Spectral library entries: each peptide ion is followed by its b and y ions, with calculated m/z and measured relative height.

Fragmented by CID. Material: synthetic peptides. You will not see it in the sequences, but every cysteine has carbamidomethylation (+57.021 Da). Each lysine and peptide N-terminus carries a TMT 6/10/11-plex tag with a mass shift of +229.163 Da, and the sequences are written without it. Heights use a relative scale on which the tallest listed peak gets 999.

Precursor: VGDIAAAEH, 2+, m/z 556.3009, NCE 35
156.08	10	y1
285.12	50	y2
329.24	20	b1
356.16	60	y3
427.19	50	y4
498.23	60	y5
501.29	270	b3
611.31	160	y6
614.37	80	b4
685.41	200	b5
756.45	300	b6
783.36	30	y8
827.48	350	b7
956.53	999	b8

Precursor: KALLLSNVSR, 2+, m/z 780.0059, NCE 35
262.15	30	y2
361.22	10	y3
475.26	30	y4
499.36	150	b5++
542.88	130	b6++
562.29	170	y5
587.43	470	b1
599.90	999	b7++
649.43	689	b8++
658.47	300	b2
675.38	190	y6
692.95	380	b9++
788.46	210	y7
884.63	230	b4
901.55	240	y8
972.58	569	y9
997.72	240	b5
1084.75	110	b6
1198.79	110	b7
1297.86	160	b8
1384.89	330	b9

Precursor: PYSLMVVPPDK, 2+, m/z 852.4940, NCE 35
376.28	270	y1
490.29	30	b2
491.30	60	y2
577.32	60	b3
588.36	60	y3
685.41	999	y4
689.39	10	y10++
690.40	130	b4
784.48	210	y5
821.44	290	b5
883.55	60	y6
920.51	440	b6
1014.59	90	y7
1019.58	869	b7
1127.67	30	y8
1214.70	20	y9
1328.71	70	b10

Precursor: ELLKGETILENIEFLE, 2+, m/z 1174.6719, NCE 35
472.30	40	b2
585.38	20	b3
650.34	10	y5
671.92	30	b8++
728.46	80	b9++
792.98	90	b10++
850.01	410	b11++
882.49	40	y13++
893.43	50	y7
906.55	240	b12++
939.03	10	y14++
942.64	10	b4
971.07	599	b13++
995.57	50	y15++
999.66	40	b5
1006.51	30	y8
1044.60	999	b14++
1101.15	569	b15++
1119.59	30	y9
1128.70	50	b6
1342.83	30	b8
1455.92	50	b9
1584.96	40	b10
1699.00	20	b11
1763.96	10	y13
1812.09	20	b12
1877.05	10	y14